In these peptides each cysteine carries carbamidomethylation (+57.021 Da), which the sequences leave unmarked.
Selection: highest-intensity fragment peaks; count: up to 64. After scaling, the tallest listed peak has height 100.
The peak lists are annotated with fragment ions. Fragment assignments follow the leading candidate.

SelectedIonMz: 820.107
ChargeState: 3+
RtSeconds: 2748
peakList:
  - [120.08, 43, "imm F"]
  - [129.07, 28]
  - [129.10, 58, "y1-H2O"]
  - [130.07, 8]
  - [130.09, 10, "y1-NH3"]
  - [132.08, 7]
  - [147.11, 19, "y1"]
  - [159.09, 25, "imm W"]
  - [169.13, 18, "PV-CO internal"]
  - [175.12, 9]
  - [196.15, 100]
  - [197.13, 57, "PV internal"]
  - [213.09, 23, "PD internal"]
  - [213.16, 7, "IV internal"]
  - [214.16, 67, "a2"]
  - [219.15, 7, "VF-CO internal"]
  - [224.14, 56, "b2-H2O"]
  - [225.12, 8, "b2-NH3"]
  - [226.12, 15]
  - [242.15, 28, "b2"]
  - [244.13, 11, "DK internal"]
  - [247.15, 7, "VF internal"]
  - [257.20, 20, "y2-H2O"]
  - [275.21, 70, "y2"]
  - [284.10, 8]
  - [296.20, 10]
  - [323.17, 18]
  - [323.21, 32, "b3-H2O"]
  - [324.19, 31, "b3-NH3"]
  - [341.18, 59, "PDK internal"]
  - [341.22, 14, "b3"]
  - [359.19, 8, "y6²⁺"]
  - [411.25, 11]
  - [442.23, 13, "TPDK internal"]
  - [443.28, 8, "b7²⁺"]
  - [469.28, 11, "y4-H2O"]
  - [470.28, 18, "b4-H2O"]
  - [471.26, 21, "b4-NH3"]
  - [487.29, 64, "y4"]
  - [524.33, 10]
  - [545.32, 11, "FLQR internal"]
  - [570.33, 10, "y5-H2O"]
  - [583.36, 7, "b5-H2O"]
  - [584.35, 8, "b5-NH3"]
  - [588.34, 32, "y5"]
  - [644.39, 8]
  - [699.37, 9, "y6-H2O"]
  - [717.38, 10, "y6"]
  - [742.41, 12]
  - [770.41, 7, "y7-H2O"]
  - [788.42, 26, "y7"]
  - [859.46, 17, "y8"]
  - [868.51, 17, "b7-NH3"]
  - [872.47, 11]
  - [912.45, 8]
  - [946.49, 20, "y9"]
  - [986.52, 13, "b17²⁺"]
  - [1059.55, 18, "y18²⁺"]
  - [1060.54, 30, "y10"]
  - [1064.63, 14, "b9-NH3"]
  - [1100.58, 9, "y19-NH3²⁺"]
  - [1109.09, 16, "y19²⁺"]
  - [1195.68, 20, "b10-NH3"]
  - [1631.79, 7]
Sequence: QIVFLQRPVMWNSAAQ(deam)TPDKK
Probability correct: 99%
Also possible: none
Mods: deamidation on Q16
Monoisotopic mass: 2457.2839 Da
Explained intensity: 80%
Precursor neutral mass: 2457.299 Da
Order not fixed by the main ion series: Q1-I2, F4-R7, P8-W11, P18-D19

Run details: Origin (species): Homo sapiens. Enzyme used for proteolysis: trypsin. Spectra were acquired by HCD fragmentation.